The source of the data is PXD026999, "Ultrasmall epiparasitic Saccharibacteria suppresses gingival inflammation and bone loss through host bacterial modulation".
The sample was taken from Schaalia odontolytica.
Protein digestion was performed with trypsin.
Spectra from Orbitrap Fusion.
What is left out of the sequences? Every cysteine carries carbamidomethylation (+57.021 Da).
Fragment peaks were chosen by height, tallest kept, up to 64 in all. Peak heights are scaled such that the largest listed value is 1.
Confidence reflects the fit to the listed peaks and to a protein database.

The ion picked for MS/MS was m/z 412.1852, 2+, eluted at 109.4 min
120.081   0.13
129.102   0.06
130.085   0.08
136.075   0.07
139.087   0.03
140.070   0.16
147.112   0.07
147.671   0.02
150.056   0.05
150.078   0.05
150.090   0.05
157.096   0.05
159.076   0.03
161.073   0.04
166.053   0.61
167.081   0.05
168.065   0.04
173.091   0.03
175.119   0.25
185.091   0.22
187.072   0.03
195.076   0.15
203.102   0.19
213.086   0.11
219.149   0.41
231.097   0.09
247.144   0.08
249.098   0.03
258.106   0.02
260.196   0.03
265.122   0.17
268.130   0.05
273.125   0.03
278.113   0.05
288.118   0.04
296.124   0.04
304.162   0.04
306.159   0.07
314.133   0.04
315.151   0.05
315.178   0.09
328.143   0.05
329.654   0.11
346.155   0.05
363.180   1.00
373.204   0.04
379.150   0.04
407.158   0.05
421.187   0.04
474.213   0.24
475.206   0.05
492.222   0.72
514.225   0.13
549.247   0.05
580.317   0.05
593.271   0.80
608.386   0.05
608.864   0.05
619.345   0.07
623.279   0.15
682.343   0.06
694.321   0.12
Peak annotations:
175.119,y_1
306.159,y_2
363.180,y_3
492.222,y_4
593.271,y_5
694.321,y_6
231.097,b_2
346.155,y_3-17
474.213,y_4-18
213.086,b_2-18
314.133,b_3-18
203.102,a_2
159.076,internal EG-28
187.072,internal EG
288.118,internal TEG
Potential peptides:
1. ETTEGMR, probability 99%
Mods: none; Calculated monoisotopic mass: 822.3542 Da; Precursor mass error: +2.0 ppm; Matched intensity: 49%; Bonds covered: 6 of 6; Termini: one end was not made by the enzyme